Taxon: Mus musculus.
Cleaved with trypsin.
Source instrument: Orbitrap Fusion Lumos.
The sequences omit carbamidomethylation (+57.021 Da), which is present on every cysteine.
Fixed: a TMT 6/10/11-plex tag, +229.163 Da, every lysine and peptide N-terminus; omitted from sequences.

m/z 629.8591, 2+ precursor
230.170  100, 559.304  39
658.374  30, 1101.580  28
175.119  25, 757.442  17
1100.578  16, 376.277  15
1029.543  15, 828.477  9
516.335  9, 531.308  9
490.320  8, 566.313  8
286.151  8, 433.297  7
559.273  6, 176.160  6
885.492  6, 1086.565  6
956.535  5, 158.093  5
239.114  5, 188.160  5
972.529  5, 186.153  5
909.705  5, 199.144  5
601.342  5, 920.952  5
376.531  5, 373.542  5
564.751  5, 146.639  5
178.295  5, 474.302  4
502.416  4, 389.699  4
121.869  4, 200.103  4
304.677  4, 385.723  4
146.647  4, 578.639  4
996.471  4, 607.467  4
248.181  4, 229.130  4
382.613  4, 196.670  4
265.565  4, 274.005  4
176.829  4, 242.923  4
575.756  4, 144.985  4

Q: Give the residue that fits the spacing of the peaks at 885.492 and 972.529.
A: The observed gap, 87.037, agrees with the residue mass of serine (S), 87.032.

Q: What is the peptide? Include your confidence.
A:
* GSGQVVAQQR, probability 0.99

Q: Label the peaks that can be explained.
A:
175.119: y1
601.342: y5
885.492: y8
972.529: y9
559.304: b4
658.374: b5
757.442: b6
828.477: b7
956.535: b8
158.093: y1-NH3
286.151: y2-NH3
531.308: a4
230.170: cleaved tag

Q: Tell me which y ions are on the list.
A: y1, y5, y8 and y9.